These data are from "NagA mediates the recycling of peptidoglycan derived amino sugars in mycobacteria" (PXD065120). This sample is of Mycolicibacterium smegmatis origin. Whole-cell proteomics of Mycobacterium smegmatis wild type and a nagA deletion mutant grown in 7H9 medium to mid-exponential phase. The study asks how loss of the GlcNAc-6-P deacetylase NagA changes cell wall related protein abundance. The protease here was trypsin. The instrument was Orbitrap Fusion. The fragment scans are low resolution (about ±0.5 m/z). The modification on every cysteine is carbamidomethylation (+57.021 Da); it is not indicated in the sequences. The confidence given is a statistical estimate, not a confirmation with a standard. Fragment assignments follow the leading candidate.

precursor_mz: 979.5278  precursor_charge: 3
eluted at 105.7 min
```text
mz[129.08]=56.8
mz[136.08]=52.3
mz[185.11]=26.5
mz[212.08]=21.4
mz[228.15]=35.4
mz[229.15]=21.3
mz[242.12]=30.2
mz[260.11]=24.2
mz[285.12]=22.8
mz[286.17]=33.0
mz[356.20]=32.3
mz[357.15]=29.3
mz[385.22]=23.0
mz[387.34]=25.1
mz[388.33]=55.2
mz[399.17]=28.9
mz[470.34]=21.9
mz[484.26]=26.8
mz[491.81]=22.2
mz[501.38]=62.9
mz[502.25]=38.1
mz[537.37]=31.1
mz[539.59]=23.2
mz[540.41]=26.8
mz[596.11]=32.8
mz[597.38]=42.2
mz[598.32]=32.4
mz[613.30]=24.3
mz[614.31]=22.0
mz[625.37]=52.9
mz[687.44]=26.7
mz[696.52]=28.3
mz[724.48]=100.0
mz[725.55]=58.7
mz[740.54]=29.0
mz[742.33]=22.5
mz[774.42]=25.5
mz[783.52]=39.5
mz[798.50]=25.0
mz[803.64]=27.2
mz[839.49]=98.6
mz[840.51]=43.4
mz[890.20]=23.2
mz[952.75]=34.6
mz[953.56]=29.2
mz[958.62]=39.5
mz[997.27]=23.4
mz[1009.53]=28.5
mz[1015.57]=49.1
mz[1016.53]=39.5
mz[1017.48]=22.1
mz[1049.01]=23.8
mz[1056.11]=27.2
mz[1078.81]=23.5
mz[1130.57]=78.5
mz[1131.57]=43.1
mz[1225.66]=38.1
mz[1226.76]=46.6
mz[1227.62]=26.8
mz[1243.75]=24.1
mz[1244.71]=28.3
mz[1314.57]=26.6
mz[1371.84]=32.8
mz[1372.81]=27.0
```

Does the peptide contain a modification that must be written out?
The answer is no.

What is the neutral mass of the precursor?
Taking the proton mass 1.00728 off the m/z and then multiplying by 3 gives 2935.562 Da.

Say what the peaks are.
  260.11 y2
  388.33 y4
  501.38 y5
  687.44 y7
  958.62 y10
  1015.57 y11
  1130.57 y12
  1243.75 y13
  1371.84 y15
  136.08 b2^2+
  399.17 b3
  625.37 b5
  724.48 b6
  839.49 b7
  1009.53 b9
  1225.66 b11
  613.30 b11^2+
  783.52 b14^2+
  242.12 y2-H2O
  798.50 y8-H2O
  774.42 b14-H2O^2+
  696.52 a6
  129.08 y1-H2O or a1
  484.26 y5-NH3 or a4
  952.75 b18-H2O^2+ or b8
  725.55 b6 13C
  840.51 b7 13C
  1016.53 y11 13C
  1131.57 y12 13C
  1372.81 y15 13C

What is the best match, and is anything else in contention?
RNQLLVDLGSELNLGAIDGAAEADLGALK
Certainty: near certain, 99%

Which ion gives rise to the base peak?
The ion observed at m/z 724.48 is b6. It represents the first 6 residues (RNQLLV), charge 1+.

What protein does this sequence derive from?
Fatty acid synthase (MSMEI_4637, I7GCU8), residues 1831 to 1859.

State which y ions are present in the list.
y2, y4, y5, y7, y10, y11, y12, y13 and y15.

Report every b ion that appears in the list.
b2, b3, b5, b6, b7, b9, b11 and b14.